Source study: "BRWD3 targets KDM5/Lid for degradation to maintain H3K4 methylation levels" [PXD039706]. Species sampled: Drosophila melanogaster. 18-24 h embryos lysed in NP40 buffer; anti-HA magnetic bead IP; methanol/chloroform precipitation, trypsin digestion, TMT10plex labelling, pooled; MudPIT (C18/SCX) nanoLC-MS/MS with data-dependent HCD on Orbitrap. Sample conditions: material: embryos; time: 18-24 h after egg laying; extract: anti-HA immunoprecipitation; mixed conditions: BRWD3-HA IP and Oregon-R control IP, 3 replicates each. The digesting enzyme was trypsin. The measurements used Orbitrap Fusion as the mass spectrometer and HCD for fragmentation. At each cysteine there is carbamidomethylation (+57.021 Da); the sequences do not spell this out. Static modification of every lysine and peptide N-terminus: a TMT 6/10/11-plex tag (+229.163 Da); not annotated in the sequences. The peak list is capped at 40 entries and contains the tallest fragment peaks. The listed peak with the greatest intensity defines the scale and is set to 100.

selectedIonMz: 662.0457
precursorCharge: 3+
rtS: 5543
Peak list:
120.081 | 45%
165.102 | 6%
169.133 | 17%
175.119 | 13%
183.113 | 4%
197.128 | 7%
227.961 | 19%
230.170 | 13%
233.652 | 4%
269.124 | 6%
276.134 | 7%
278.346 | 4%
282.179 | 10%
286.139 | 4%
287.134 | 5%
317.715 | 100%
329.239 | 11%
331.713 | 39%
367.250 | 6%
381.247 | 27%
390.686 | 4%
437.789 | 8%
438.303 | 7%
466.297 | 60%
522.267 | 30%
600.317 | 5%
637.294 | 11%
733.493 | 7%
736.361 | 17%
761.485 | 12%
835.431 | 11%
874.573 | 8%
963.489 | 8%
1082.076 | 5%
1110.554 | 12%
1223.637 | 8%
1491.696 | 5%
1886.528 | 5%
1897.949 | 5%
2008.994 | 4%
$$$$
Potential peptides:
* VHPVVLFQVVDAFER | 99%
Formula: C91[13C]4H147N22[15N]O23; Precursor error: +0.4 ppm; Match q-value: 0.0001; From protein: Eukaryotic translation initiation factor 3 subunit F-1 (eIF3f1, Q9VN50); Location: 10-24
Peak assignments: 466.30: b2, 120.08: imm(F), 331.71: b4^2+, 522.27: y4, 381.25: b5^2+, 169.13: int PV-28, 736.36: y6, 175.12: y1, 230.17: tag ion, 761.49: b5, 1110.55: y9, 835.43: y7, 329.24: b1, 637.29: y5, 282.18: b3^2+, 437.79: b6^2+, 963.49: y8, 874.57: b6, 1223.64: y10, 438.30: a2, 276.13: int FQ, 733.49: a5, 197.13: int PV, 287.13: y2-17, 286.14: int VDA, 233.65: b2^2+